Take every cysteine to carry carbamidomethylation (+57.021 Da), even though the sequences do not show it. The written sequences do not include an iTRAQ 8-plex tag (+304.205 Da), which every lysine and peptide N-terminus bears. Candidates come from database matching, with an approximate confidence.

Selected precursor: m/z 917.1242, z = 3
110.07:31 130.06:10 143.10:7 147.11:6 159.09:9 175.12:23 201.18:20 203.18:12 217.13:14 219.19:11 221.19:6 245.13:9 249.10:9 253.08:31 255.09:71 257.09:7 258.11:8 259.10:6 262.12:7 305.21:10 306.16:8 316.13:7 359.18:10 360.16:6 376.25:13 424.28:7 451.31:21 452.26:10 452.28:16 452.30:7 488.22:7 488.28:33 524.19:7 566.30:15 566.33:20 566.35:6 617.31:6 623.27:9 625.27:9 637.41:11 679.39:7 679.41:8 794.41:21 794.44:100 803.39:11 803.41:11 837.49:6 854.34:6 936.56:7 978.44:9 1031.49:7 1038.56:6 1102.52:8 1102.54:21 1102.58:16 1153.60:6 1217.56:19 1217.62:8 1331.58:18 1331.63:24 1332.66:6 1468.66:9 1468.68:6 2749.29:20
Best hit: FNLDPFNEHNDADLWEALER [confident, 99%]
Elemental formula: C116[13C]7H177N32[15N]O39; Matched intensity: 40%; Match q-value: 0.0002; Observed mass: 2748.351 Da
Identified fragments:
175.12  y1
488.28  y4
617.31  y5
803.41  y6
1102.54  y9
1331.63  y11
1468.68  y12
978.44  y16^2+
452.28  b1
566.33  b2
679.41  b3
794.44  b4
1038.56  b6
424.28  a1
360.16  internal DPF
488.22  internal PFNE
110.07  immonium H
159.09  immonium W
305.21  intact tag

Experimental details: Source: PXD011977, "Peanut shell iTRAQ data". The sample originates from Arachis hypogaea. Proteolysis was carried out with trypsin. What were the spectra measured on? TripleTOF 5600.